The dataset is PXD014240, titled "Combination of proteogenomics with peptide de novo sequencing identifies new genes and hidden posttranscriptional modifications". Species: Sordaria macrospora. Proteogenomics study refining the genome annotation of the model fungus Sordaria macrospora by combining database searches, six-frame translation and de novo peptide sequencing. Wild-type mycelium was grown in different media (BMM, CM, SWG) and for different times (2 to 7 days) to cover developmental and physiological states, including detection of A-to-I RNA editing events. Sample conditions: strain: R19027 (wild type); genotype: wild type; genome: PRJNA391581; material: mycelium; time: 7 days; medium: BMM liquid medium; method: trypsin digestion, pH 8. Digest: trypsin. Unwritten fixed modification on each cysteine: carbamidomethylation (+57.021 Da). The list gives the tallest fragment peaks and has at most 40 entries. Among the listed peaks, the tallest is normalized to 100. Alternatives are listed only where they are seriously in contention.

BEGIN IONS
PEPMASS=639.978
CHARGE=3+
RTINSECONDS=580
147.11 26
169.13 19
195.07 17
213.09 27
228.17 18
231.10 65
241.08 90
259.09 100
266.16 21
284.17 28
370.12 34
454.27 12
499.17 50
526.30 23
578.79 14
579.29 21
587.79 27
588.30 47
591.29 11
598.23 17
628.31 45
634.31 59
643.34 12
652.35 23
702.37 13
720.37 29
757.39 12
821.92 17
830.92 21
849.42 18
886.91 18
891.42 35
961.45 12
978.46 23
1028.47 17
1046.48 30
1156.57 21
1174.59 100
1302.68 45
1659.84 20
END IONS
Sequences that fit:
  EEEEVKPVEEGHLEHK - 99%
Modifications: none; Chemical formula: C82H128N22O31; Calculated mass: 1916.9116 Da; Share of listed intensity explained: 66%; Bond coverage: 8 of 15; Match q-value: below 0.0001; Taxon: Sordaria macrospora; Residues whose order the peaks leave open: E3-V5, P7-V8, G11-H12, L13-E14, H15-K16
Assignments:
- int VK, 228.17
- a2, 231.10
- b2-H2O, 241.08
- b2, 259.09
- y2-H2O, 266.16
- y2, 284.17
- b3-H2O, 370.12
- int EVKP, 454.27
- b4-H2O, 499.17
- y4, 526.30
- y10-H2O 2+, 578.79
- y10-NH3 2+, 579.29
- y10 2+, 587.79
- b5-H2O, 598.23
- y11-NH3 2+, 643.34
- y6-H2O, 702.37
- y6, 720.37
- y13-NH3 2+, 757.39
- y7, 849.42
- y8, 978.46
- y10-H2O, 1156.57
- y10, 1174.59
- y11, 1302.68
- y14, 1659.84